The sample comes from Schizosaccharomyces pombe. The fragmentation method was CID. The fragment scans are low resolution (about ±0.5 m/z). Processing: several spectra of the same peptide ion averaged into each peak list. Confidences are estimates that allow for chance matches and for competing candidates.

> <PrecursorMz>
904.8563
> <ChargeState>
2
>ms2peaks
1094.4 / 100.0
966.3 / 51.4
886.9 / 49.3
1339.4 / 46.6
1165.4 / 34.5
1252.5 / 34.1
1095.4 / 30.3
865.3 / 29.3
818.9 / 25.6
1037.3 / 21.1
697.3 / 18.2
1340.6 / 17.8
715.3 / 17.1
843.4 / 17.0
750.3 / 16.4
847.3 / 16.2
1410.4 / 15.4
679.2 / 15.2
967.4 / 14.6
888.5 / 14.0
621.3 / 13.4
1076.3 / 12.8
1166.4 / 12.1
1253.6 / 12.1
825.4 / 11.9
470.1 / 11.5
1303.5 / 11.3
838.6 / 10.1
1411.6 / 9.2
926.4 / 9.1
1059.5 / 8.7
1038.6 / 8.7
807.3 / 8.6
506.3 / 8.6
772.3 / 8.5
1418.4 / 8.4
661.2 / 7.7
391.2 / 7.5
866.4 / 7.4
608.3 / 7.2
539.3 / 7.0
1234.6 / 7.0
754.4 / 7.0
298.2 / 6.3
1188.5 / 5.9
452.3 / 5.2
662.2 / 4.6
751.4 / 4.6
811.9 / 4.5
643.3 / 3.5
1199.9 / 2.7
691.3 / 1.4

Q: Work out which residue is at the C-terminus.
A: Arginine (R).

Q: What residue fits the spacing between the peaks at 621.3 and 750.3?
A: Subtraction gives 129.0, which matches the residue mass of glutamate (E) (129.0).

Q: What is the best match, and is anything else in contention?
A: DGPEASSAGATDEDDSER [firm, 99%]

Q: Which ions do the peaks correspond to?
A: 391.2 y3, 452.3 b5-H2O, 470.1 b5, 506.3 y4, 621.3 y5, 661.2 y13-H2O 2+, 697.3 b8-H2O, 715.3 b8, 750.3 y6, 751.4 y6 isotope, 754.4 b9-H2O, 772.3 b9, 818.9 y16 2+, 825.4 b10-H2O, 843.4 b10, 847.3 y7-H2O or y17 2+, 865.3 y7, 866.4 y7 isotope, 926.4 b11-H2O, 966.3 y8, 967.4 y8 isotope, 1037.3 y9, 1059.5 b12, 1076.3 y10-H2O, 1094.4 y10, 1095.4 y10 isotope, 1165.4 y11, 1166.4 y11 isotope, 1188.5 b13, 1234.6 y12-H2O, 1252.5 y12, 1253.6 y12 isotope, 1303.5 b14, 1339.4 y13, 1340.6 y13 isotope, 1410.4 y14, 1411.6 y14 isotope, 1418.4 b15

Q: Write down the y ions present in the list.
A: y3, y4, y5, y6, y7, y8, y9, y10, y11, y12, y13, y14 and y16.

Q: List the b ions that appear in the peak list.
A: b5, b8, b9, b10, b12, b13, b14 and b15.

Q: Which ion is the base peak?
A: The ion observed at m/z 1094.4 is y10. It represents the last 10 residues (GATDEDDSER), charge 1+.

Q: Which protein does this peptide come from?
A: Probable eukaryotic translation initiation factor 2 subunit beta (tif212, P56329), residues 40 to 57.